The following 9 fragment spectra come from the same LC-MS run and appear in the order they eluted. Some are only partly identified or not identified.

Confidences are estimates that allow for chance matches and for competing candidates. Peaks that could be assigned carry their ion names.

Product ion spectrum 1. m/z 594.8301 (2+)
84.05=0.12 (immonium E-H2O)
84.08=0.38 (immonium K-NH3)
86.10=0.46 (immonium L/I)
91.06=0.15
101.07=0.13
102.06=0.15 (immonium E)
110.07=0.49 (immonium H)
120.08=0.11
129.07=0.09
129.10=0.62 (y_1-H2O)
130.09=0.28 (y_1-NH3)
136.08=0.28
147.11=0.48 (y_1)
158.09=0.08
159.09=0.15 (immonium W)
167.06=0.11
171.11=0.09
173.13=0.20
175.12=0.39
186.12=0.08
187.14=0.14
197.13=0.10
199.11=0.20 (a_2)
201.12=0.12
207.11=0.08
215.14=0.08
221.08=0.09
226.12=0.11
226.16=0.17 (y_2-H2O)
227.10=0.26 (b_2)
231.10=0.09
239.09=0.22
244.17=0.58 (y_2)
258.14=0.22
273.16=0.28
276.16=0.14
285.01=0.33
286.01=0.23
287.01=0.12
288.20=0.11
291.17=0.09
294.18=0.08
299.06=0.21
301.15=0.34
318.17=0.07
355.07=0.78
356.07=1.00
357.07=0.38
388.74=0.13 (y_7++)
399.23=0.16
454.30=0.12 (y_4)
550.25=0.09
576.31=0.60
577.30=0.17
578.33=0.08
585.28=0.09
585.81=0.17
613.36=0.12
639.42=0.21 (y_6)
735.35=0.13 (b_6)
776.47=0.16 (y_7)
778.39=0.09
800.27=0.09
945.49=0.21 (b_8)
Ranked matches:
- [+26.0157]-EAWHGKPLPK (confidence 65%)
Observed mass: 1187.646 Da

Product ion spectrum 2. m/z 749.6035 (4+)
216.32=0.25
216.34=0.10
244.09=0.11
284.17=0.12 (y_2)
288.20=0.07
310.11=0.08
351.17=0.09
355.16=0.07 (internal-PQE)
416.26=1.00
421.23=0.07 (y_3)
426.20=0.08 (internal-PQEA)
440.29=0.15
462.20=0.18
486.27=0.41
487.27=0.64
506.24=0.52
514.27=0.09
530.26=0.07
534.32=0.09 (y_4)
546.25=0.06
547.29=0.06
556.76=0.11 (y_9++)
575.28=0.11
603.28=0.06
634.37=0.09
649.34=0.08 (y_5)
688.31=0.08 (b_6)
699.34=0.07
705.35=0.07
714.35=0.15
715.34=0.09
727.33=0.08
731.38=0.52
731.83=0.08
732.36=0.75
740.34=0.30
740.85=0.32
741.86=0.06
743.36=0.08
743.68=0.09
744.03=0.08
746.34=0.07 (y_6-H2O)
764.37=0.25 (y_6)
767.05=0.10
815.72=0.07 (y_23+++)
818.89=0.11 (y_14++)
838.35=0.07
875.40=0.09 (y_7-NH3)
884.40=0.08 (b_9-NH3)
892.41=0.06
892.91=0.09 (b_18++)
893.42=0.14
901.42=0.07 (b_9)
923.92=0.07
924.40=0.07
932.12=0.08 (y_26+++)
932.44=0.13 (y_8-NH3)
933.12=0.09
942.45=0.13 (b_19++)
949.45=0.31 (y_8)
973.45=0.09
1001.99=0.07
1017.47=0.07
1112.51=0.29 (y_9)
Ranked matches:
- NSSYVHGGVDASGKPQEAVYGQN[+0.9840]DIHHK (confidence 90%)
Precursor mass error: -0.2 ppm
Source protein: Ras GTPase-activating protein-binding protein 2 (G3bp2, P97379)
Observed mass: 2994.385 Da

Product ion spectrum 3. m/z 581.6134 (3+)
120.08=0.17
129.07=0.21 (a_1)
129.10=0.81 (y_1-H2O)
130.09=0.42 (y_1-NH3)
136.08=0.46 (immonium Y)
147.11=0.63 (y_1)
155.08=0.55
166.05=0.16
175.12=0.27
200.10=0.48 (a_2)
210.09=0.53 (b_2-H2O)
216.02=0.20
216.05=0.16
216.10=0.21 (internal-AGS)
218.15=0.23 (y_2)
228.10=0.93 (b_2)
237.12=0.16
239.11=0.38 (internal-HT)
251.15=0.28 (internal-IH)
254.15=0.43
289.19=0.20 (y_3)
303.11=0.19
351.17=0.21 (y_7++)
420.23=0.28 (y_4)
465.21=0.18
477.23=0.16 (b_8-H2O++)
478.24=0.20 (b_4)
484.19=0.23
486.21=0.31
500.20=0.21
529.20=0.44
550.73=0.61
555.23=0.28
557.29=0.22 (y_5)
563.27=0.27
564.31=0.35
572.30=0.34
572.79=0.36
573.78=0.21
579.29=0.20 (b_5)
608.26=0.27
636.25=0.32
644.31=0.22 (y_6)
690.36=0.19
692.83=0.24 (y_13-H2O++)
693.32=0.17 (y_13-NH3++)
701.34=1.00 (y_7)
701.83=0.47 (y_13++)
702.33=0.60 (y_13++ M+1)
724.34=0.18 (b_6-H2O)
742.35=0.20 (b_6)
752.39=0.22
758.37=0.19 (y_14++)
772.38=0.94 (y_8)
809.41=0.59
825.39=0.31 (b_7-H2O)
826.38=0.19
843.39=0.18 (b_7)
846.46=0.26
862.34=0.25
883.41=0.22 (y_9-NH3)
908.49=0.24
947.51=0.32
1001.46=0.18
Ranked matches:
- [+42.0106]-NAIHTYTQAGSHMAAK (confidence 80%)
Observed mass: 1741.818 Da

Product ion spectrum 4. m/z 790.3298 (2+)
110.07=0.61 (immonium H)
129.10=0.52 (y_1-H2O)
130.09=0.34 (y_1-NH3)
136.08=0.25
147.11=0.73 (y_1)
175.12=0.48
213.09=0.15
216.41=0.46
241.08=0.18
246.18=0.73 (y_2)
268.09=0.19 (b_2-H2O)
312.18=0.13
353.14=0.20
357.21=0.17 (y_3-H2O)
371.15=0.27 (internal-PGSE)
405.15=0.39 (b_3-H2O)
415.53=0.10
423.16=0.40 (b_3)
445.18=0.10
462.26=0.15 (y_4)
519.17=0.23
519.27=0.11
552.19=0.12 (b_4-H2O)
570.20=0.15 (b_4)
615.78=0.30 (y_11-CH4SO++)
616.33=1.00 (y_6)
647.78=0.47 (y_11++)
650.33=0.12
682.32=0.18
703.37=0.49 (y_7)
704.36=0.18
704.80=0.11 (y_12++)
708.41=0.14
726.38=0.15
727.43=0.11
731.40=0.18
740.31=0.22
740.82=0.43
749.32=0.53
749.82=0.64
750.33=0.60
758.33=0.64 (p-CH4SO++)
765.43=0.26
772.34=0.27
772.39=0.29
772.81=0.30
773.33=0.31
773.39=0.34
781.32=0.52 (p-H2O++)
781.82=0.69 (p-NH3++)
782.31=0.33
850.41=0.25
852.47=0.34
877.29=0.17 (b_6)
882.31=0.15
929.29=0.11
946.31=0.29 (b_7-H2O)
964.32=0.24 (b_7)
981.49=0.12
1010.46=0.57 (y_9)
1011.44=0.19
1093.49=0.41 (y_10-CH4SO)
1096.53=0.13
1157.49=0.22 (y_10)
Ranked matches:
- [+42.0106]-ENHM[+15.9949]C[+57.0215]FSPGSEVK (confidence 85%)
Precursor mass error: +0.5 ppm
Source protein: Galectin-2 (Lgals2, Q9CQW5)
Observed mass: 1578.645 Da

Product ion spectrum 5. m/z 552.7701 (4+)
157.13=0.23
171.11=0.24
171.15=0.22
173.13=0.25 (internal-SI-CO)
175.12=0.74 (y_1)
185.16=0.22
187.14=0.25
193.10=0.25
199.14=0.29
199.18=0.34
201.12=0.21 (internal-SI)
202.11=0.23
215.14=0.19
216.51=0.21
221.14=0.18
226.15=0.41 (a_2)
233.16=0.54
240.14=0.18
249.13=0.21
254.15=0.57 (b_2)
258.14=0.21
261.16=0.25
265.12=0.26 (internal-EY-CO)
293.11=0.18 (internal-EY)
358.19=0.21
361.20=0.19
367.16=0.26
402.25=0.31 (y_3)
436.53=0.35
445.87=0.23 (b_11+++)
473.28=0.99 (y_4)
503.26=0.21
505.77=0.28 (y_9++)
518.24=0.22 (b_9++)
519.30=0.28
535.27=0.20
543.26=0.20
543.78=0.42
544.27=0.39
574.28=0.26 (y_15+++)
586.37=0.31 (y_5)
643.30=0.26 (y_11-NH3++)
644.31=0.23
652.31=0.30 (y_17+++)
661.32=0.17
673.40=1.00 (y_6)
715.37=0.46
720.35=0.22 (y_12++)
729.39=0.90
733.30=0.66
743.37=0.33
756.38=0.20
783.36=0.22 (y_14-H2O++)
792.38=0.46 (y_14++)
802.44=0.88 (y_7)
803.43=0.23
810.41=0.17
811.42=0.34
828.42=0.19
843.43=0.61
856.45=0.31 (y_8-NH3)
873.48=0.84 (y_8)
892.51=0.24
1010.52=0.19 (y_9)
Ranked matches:
- [+26.0157]-LNFSHGSHEYHAESIANIR (confidence 80%)
Observed mass: 2207.051 Da

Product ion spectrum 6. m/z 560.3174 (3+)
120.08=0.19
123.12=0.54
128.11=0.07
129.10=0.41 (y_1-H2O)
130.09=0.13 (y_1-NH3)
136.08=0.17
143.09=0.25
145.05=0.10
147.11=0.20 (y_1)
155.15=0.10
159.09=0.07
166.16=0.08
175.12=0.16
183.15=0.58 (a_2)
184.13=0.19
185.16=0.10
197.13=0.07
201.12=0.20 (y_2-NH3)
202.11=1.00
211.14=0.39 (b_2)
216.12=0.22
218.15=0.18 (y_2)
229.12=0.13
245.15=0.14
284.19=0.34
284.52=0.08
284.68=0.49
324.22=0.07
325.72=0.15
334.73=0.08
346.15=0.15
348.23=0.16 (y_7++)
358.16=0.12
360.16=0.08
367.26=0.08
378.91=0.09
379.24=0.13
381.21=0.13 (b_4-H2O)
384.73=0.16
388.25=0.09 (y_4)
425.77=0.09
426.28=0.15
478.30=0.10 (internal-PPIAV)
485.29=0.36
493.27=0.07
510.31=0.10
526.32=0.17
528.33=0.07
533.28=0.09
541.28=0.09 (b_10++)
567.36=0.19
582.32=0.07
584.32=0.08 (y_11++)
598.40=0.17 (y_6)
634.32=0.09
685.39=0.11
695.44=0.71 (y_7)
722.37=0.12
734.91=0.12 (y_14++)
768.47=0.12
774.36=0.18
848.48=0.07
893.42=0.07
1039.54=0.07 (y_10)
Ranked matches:
- [+26.0157]-IASTLKDNDPPIAVAK (confidence 85%)
Precursor mass error: +0.1 ppm
Source protein: Protein disulfide-isomerase A4 (Pdia4, P08003)
Observed mass: 1677.930 Da

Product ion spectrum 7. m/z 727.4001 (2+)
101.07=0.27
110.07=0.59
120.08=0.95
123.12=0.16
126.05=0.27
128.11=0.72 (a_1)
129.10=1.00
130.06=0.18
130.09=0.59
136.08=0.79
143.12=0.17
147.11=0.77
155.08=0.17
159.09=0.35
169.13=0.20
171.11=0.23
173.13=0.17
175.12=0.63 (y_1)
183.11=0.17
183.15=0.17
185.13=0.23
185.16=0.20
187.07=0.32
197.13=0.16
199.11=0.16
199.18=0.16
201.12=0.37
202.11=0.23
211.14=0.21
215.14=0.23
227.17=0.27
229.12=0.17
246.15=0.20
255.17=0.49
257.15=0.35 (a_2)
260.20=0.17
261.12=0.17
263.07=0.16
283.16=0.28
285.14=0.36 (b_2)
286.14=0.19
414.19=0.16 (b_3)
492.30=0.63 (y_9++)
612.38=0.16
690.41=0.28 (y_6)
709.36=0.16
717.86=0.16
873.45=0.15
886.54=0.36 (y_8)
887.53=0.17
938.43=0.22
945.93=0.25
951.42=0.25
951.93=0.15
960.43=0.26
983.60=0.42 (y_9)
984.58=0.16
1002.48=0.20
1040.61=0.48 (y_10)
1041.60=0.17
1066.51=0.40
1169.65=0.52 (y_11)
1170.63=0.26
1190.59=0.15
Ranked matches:
- [+42.0106]-LEEGPPVTTVLTR (confidence 75%)
Observed mass: 1452.786 Da

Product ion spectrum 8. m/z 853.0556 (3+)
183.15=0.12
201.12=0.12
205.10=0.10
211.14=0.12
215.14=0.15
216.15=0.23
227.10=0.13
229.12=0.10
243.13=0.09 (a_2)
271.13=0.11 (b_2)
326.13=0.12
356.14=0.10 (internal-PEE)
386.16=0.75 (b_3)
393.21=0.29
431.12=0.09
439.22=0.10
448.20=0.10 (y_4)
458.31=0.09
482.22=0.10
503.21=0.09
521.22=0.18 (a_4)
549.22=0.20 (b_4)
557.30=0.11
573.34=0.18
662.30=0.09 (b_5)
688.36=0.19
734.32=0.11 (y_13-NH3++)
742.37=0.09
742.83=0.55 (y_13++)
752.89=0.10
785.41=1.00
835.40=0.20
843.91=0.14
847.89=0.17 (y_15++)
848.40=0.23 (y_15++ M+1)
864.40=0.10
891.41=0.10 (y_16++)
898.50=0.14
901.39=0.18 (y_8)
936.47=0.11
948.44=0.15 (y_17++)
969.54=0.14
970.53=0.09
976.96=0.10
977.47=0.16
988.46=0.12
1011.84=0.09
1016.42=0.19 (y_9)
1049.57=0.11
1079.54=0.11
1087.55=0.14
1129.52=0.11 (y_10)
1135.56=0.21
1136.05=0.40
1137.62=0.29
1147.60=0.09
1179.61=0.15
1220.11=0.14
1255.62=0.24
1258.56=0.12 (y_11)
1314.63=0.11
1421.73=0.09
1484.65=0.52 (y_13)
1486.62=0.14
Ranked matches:
- [+42.0106]-LDDYLNSPLPEEIDTNTHGDEK (confidence 85%)
Precursor mass error: -2.1 ppm
Source protein: Chloride intracellular channel protein 5 (Clic5, Q8BXK9)
Observed mass: 2556.145 Da

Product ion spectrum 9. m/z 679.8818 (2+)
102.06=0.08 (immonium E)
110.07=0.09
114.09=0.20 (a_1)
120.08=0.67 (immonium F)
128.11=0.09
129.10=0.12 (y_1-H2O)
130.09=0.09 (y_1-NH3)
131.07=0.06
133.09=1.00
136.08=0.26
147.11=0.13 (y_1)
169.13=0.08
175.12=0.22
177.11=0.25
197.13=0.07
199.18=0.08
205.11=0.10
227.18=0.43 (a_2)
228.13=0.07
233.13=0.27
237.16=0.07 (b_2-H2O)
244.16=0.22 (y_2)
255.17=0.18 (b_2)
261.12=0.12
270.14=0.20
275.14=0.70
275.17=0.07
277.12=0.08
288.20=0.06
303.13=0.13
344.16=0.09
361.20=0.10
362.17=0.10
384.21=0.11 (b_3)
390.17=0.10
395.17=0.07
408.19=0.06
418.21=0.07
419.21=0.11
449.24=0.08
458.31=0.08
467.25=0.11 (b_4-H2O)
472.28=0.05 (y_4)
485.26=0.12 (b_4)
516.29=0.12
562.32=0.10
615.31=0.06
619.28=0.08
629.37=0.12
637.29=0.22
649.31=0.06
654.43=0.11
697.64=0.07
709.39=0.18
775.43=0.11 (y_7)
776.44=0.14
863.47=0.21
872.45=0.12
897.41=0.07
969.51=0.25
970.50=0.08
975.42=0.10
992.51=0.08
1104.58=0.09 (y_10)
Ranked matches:
- [+42.0106]-VLETVGVFEVPK (confidence 85%)
Precursor mass error: -0.2 ppm
Source protein: Polymerase delta-interacting protein 2 (Poldip2, Q91VA6)
Observed mass: 1357.749 Da

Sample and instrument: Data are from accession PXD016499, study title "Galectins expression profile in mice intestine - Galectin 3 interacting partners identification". The sample analysed here came from Mus musculus. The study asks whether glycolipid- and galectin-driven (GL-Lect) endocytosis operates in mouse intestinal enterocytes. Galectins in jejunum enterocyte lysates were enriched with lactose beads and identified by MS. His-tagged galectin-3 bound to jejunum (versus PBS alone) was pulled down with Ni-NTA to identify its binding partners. The sample: strain: C57BL/6; material: jejunum enterocytes. Protease used: trypsin. Ion dissociation was performed by HCD.